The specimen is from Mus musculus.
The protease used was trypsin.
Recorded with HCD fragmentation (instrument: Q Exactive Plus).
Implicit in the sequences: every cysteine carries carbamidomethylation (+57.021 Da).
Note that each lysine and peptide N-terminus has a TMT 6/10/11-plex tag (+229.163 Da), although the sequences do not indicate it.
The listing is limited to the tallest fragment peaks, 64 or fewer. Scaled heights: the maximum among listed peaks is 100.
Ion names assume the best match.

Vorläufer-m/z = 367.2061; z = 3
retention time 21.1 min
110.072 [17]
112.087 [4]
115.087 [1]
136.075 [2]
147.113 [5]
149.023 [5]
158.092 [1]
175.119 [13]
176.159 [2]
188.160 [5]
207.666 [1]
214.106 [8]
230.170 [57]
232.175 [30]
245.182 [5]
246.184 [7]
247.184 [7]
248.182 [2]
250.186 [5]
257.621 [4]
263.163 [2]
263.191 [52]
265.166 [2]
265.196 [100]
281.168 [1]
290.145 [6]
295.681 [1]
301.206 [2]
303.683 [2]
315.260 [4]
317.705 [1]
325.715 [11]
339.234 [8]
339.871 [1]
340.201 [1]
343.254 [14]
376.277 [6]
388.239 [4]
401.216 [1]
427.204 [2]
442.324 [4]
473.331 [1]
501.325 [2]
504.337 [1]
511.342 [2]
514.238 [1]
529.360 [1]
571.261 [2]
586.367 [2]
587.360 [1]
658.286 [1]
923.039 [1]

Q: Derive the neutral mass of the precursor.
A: Mass (neutral) 1098.596 Da, computed as (m/z − 1.00728) × 3.

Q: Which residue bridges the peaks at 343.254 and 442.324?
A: The step is 99.070; valine (V) has residue mass 99.068 and matches it.

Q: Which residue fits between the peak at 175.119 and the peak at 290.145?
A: Spacing 115.026 -> aspartate (D), residue mass 115.027.

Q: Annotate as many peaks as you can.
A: 175.12 is y1 +R, 290.15 is y2 +D, 427.20 is y3 +H, 214.11 is y3++, 514.24 is y4 +S, 257.62 is y4++, 571.26 is y5 +G, 658.29 is y6 +S, 343.25 is b1 +I, 442.32 is b2 +V, 529.36 is b3 +S, 586.37 is b4 +G, 158.09 is y1-NH3, 511.34 is b3-H2O, 315.26 is a1, 110.07 is imm. H, 112.09 is imm. R-NH3, 230.17 is tag ion

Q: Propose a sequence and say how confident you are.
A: IVSGSHDR
Match confidence: very high, 99%
Also possible: none